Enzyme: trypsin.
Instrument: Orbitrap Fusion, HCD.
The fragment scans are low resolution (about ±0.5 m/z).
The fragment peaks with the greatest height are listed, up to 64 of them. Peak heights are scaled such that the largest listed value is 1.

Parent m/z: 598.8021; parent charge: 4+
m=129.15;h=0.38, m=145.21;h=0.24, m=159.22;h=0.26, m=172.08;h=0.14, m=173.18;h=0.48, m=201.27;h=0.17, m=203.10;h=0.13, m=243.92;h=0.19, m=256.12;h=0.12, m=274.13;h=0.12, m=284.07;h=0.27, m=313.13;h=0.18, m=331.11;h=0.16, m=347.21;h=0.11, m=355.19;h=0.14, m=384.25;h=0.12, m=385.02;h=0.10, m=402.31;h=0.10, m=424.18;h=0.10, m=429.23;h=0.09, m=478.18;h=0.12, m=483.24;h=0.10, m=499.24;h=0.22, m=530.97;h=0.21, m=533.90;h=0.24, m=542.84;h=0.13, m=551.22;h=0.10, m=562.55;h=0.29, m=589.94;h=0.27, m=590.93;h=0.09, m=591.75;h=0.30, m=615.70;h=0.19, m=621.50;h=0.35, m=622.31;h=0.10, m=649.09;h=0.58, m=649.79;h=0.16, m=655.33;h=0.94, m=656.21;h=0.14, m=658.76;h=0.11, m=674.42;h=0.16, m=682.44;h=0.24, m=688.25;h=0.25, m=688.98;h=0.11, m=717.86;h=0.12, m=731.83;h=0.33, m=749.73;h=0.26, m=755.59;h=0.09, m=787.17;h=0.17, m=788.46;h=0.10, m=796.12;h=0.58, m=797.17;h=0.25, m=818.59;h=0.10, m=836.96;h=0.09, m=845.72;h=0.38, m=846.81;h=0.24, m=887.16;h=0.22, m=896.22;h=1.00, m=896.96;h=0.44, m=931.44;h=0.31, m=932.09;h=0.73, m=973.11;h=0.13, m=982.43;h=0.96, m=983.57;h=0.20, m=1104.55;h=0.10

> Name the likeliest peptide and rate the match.
GADSVTATVEDDKGKTQQLTAEK, 0.99

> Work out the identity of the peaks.
- y3, 347.21
- y13^2, 731.83
- y14^2, 796.12
- y15^2, 845.72
- y16^2, 896.22
- y17^3, 621.50
- y18^2, 982.43
- y18^3, 655.33
- y19^3, 688.25
- y21^3, 755.59
- b2, 129.15
- b3, 243.92
- b4, 331.11
- b16^2, 788.46
- b19^3, 649.09
- b4-H2O, 313.13
- b10 or y17^2, 931.44
- b19^2 or y18-H2O^2, 973.11

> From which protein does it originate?
Dihydrolipoyl dehydrogenase (pdhD, Q8KTE6), residues 257 to 279; number of other genes with the same peptide: 2.

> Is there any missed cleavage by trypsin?
2, on the C-terminal side of K13 and K15.

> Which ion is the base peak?
m/z 896.22 = y16^2; the last 16 residues (TVEDDKGKTQQLTAEK), charge 2+.